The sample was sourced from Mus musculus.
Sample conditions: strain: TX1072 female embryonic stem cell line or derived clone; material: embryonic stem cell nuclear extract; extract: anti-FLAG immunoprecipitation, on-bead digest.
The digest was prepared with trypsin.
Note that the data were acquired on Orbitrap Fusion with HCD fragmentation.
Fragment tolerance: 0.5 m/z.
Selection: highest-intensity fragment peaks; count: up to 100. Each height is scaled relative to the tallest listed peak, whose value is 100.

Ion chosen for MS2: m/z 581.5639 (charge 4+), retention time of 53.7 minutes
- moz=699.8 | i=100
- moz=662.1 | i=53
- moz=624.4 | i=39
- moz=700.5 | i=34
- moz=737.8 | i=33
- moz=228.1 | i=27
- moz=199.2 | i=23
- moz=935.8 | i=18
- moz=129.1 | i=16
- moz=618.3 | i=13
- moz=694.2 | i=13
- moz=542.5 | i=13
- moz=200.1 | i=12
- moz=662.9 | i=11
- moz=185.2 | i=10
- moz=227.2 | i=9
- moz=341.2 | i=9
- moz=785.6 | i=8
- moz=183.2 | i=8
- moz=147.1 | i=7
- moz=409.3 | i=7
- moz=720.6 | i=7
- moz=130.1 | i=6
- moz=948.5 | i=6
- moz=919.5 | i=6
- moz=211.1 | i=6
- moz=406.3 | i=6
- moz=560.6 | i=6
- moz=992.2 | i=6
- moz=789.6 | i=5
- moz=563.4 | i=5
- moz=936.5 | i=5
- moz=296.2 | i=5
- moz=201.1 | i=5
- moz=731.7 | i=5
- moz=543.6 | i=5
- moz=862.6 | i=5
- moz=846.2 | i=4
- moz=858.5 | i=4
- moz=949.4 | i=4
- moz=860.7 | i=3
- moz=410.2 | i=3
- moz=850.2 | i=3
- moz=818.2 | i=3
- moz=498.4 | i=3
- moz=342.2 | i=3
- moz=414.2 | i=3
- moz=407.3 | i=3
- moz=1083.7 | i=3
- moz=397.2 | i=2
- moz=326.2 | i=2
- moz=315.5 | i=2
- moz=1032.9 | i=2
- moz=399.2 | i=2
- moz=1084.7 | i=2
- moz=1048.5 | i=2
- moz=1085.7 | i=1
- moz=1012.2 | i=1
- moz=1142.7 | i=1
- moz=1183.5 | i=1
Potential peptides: {"LNLIGDKLQWFHSHLDMKK": 0.99}
Mods: none; Matched intensity: 57%; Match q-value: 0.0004; Taxon: Mus musculus; Neutral mass: 2322.226 Da
Fragment assignments: 129.1 (y(1)-H2O+), 147.1 (y(1)+), 211.1 (b(2)-NH3+), 228.1 (b(2)+), 341.2 (b(3)+), 406.3 (y(3)+), 618.3 (y(15)-H2O+++ or y(15)-NH3+++), 624.4 (y(15)+++), 662.1 (y(16)+++), 699.8 (y(17)+++), 737.8 (y(18)+++), 785.6 (y(12)++), 858.5 (y(7)+), 935.8 (y(15)++), 992.2 (y(16)++), 1142.7 (y(9)+)